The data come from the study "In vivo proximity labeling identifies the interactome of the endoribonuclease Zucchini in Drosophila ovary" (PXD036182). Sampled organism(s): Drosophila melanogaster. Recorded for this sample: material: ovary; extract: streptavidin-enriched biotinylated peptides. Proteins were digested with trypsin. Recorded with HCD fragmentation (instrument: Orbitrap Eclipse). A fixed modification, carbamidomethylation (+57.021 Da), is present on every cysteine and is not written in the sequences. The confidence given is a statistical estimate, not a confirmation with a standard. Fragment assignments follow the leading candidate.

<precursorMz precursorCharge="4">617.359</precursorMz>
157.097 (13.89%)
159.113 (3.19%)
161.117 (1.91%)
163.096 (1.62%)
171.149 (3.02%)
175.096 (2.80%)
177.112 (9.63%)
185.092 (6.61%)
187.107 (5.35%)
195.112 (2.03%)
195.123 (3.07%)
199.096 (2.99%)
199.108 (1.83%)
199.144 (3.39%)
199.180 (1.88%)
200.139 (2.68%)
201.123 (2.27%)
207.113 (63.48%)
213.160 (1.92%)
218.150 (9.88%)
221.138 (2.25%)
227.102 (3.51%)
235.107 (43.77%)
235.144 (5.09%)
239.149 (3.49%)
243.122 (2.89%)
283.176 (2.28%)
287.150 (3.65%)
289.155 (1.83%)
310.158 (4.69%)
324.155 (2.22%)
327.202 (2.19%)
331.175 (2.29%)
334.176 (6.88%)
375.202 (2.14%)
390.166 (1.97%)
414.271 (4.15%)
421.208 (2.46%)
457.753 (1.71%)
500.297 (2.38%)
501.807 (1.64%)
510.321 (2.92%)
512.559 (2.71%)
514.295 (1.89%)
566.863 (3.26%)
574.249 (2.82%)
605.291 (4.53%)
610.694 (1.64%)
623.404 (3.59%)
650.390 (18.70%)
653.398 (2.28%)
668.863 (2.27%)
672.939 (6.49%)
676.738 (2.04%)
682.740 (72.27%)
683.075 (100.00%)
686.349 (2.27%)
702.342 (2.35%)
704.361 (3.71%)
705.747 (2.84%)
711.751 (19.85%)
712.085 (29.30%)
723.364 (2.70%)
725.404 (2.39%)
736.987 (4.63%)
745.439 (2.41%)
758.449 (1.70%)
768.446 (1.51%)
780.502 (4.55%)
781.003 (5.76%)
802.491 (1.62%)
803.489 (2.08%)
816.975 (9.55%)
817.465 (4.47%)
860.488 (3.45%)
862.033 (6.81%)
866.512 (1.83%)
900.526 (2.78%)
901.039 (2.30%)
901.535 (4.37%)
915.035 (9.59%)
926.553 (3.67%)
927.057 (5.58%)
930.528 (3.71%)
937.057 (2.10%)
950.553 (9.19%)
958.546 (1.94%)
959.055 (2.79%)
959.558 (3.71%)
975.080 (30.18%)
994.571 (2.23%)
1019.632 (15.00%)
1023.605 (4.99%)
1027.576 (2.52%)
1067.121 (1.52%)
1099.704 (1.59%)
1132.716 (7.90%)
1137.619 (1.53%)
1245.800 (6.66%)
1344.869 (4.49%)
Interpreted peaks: y19^3 isotope 683.075; y19^3 682.740; a2 207.113; b2 235.107; y18^2 975.080; y20^3 isotope 712.085; y20^3 711.751; y18^3 650.390; y10 1019.632; internal SP-CO 157.097; y2 218.150; y11 1132.716; b3 334.176; y16^2 862.033; y12 1245.800; internal SP 185.092; y13^2 672.939; y15^2 isotope 781.003; y17^2 isotope 927.057; internal VS 187.107; y19^2 1023.605; y14^2 736.987; y15^2 780.502; internal PEYSK 605.291; y13 1344.869; y4 414.271; internal PEYSKV 704.361; y17^2 926.553; y12^2 623.404; internal PE 227.102; y11^2 566.863; y3^2 159.113; y10^2 510.321; internal PPEYS 574.249; y2-H2O 200.139; b4 421.208; internal PPEYSK 702.342; y7 653.398; y2-NH3 201.123; internal PPE 324.155; y7^2 327.202; internal PP 195.112; internal PEY 390.166; internal VI 213.160; internal PE-CO 199.108; y10-NH3^2 501.807; y20^2 1067.121
Top hit: AYVSPPEYSKVILPIRPAAPVAK
Posterior probability: 0.99
Runners-up: none
Modified residues: none
Molecular formula: C117H188N28O30
Calculated monoisotopic mass: 2465.4046 Da
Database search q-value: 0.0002
Source protein: Chorion protein S19 (Cp19, P07186)
Position in protein: 127-149
Protein's organism: Drosophila melanogaster
Observed mass: 2465.407 Da
Order not shown by the fragments: A1-Y2, P14-R16, P17-A19, A22-K23